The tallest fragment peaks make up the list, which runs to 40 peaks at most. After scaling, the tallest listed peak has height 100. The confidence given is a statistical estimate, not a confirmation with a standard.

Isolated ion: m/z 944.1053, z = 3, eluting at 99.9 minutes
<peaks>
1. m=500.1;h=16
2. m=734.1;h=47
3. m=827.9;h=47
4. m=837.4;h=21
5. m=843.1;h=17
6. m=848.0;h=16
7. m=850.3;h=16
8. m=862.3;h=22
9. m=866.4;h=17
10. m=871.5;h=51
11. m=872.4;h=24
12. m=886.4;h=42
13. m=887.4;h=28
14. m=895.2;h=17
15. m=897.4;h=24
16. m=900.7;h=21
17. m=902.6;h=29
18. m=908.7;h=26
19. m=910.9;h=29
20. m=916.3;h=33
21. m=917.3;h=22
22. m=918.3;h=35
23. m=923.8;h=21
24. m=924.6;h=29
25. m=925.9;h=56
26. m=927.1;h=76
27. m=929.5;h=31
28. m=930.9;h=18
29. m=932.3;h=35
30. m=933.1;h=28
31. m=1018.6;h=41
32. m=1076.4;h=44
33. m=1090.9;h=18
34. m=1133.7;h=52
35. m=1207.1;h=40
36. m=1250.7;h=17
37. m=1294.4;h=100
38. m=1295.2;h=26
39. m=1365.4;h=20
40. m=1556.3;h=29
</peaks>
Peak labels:
- 886.4: y7+
- 734.1: y12++
- 827.9: y14++
- 871.5: y15++
- 1018.6: y17++
- 1076.4: y18++
- 1133.7: y19++
- 1207.1: y20++
- 1250.7: y21++
- 1294.4: y22++
- 916.3: b16++
- 887.4: y7+ iso1
Possible identities:
* DQSSFDDFFSGMPWLAIPLEDERK [90%]
Modifications: none
Molecular formula: C128H184N30O41S
Precursor mass error: -0.5 ppm
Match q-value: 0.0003
Precursor neutral mass: 2829.294 Da

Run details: enzyme=trypsin. Fragmentation method: CID. Low-resolution MS/MS; allow 0.5 m/z on fragment masses.